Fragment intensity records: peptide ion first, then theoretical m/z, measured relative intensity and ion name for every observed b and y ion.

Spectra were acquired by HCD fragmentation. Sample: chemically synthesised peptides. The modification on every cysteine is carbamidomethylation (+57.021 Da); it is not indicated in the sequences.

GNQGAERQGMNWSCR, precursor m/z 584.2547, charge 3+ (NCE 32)
172.072,14[b2] 175.119,9[y1] 300.130,2[b3] 335.150,2[y2] 357.170,2[b7++]
422.182,22[y3] 597.766,15[y9++] 608.261,19[y4] 662.288,21[y10++] 697.806,27[y11++]
722.304,24[y5] 726.317,100[y12++] 790.346,28[y13++] 853.344,2[y6] 898.413,2[b9]
910.366,6[y7] 1029.453,2[b10] 1038.424,2[y8]

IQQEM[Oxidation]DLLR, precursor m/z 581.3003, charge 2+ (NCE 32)
175.119,39[y1] 242.150,57[b2] 288.203,22[y2] 370.208,6[b3] 396.700,4[y6++]
401.287,25[y3] 516.314,18[y4] 524.758,4[y8++] 663.349,20[y5] 792.392,41[y6]
920.451,100[y7] 1048.509,10[y8]

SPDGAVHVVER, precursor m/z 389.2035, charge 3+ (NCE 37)
175.119,57[y1] 185.092,18[b2] 300.119,1[b3] 304.162,13[y2] 320.182,68[y5++]
357.140,1[b4] 369.716,8[y6++] 403.230,67[y3] 405.235,4[y7++] 428.178,3[b5]
433.746,8[y8++] 491.259,7[y9++] 502.298,100[y4] 639.357,70[y5] 738.426,13[y6]
809.463,3[y7] 866.484,5[y8] 981.511,5[y9]

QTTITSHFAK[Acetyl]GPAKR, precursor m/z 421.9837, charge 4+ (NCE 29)
175.119,23[y1] 230.114,5[b2] 236.156,20[y4++] 264.666,16[y5++] 303.214,13[y2]
349.719,22[y6++] 351.870,82[y9+++] 374.251,21[y3] 380.881,36[y10+++] 385.238,45[y7++]
414.563,87[y11+++] 452.258,23[y12+++] 458.772,89[y8++] 471.304,44[y4] 485.940,4[y13+++]
494.248,12[b9++] 527.301,70[y9++] 528.325,89[y5] 570.817,39[y10++] 579.301,2[b10++]
621.341,100[y11++] 677.883,21[y12++] 698.431,26[y6] 769.468,36[y7] 916.536,31[y8]
987.489,2[b9]

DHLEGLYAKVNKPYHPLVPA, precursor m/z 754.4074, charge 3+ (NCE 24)
187.108,100[y2] 253.093,24[b2] 286.176,9[y3] 366.177,14[b3] 495.220,8[b4]
496.313,6[y5] 563.798,3[b10++] 620.820,3[b11++] 684.867,6[b12++] 733.394,2[b13++]
828.389,3[b7] 855.490,8[y15++] 883.455,17[b15++] 893.488,5[y8] 899.426,5[b8]
948.523,11[y17++] 988.523,15[b17++] 1005.065,11[y18++] 1038.057,77[b18++] 1135.626,2[y10]

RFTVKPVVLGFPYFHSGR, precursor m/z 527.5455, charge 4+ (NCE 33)
175.119,9[y1] 228.619,17[y4++] 232.140,4[y2] 302.154,13[y5++] 304.177,2[b2]
316.698,1[b5++] 319.172,28[y3] 365.224,22[b6++] 383.685,3[y6++] 405.224,6[b3]
414.758,22[b7++] 432.212,100[y7++] 456.231,48[y4] 464.292,15[b8++] 492.598,20[y13+++]
504.293,37[b4] 505.746,18[y8++] 520.834,7[b9++] 534.257,27[y9++] 549.345,15[b10++]
590.799,38[y10++] 603.300,45[y5] 622.879,27[b11++] 632.388,76[b5] 640.333,28[y11++]
671.406,3[b12++] 689.867,7[y12++] 738.393,10[y13++] 752.937,9[b13++] 766.363,20[y6]
826.472,3[b14++] 828.509,3[b7] 863.416,64[y7] 927.577,1[b8] 1010.484,4[y8]
1067.506,18[y9] 1180.590,7[y10] 1244.751,1[b11] 1279.658,2[y11]

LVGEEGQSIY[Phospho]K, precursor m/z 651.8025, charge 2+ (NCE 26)
147.113,2[y1] 213.160,37[b2] 270.181,6[b3] 390.142,12[y2] 399.224,5[b4]
452.694,2[y7++] 503.227,4[y3] 528.266,3[b5] 545.726,14[y9++] 590.259,13[y4]
595.260,20[y10++] 713.346,1[b7] 775.339,22[y6] 904.381,16[y7] 913.463,1[b9]
1033.424,5[y8] 1090.445,100[y9] 1189.514,5[y10]

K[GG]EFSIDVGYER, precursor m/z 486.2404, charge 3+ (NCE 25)
175.119,4[y1] 234.116,1[y3++] 262.627,2[y4++] 304.162,6[y2] 312.161,8[y5++]
372.188,5[b2] 417.703,7[b6++] 467.225,17[y3] 519.256,6[b3] 524.246,100[y4]
606.288,26[b4] 623.315,23[y5] 719.372,13[b5] 738.342,25[y6] 834.399,46[b6]
851.426,1[y7] 990.489,1[b8]

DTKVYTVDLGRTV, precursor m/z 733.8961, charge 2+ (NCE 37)
217.082,7[b2] 219.134,3[y2] 345.177,17[b3] 375.235,2[y3] 432.257,12[y4]
444.245,45[b4] 545.341,84[y5] 607.309,4[b5] 625.859,2[y11++] 660.367,22[y6]
759.436,16[y7] 860.484,42[y8] 1023.547,100[y9] 1122.615,41[y10] 1250.710,3[y11]

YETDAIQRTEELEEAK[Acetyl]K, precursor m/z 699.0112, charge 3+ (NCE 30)
147.113,5[y1] 293.113,27[b2] 317.218,9[y2] 388.255,6[y3] 394.161,3[b3]
509.188,1[b4] 517.298,6[y4] 580.225,1[b5] 637.833,5[y10++] 646.341,5[y5]
668.804,1[b11++] 701.862,14[y11++] 758.404,17[y12++] 759.425,5[y6] 793.923,29[y13++]
851.436,22[y14++] 888.467,4[y7] 901.960,100[y15++] 966.481,21[y16++] 1017.510,1[y8]
1118.558,2[y9] 1402.717,1[y11]

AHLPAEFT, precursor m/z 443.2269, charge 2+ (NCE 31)
120.066,59[y1] 209.103,76[b2] 267.134,15[y2] 322.187,100[b3] 419.240,3[b4]
490.277,16[b5] 619.320,35[b6] 766.388,5[b7]

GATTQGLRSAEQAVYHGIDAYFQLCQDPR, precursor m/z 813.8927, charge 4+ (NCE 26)
129.066,1[b2] 175.119,3[y1] 230.114,2[b3] 272.172,100[y2] 338.148,5[y5++]
387.199,6[y3] 394.690,4[y6++] 458.719,4[y7++] 459.220,3[b5] 515.257,15[y4]
532.253,7[y8++] 600.802,2[b12++] 636.321,4[b13++] 652.657,4[b19+++] 675.288,62[y5]
685.855,1[b14++] 788.372,54[y6] 822.400,2[b23+++] 835.916,3[b16++] 860.094,2[b24+++]
864.427,4[b17++] 875.415,3[y22+++] 916.431,25[y7] 920.969,8[b18++] 932.117,2[y24+++]
974.803,2[y25+++] 978.482,19[b19++] 1008.486,3[y26+++] 1014.001,55[b20++] 1042.168,2[y27+++]
1063.499,7[y8] 1072.538,3[b11] 1095.532,89[b21++] 1169.067,31[b22++] 1200.597,2[b12]
1233.096,31[b23++] 1234.569,11[y21++] 1289.638,8[b24++] 1369.653,1[b25++] 1370.702,2[b14]
1533.766,2[b15] 1670.824,1[b16]

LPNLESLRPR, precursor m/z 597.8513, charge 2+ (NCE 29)
175.119,9[y1] 211.144,6[b2] 272.172,13[y2] 325.187,13[b3] 438.271,4[b4]
492.783,15[y8++] 541.309,100[y9++] 567.314,9[b5] 628.389,11[y5] 757.432,11[y6]
870.516,3[y7] 923.531,12[b8] 984.559,11[y8]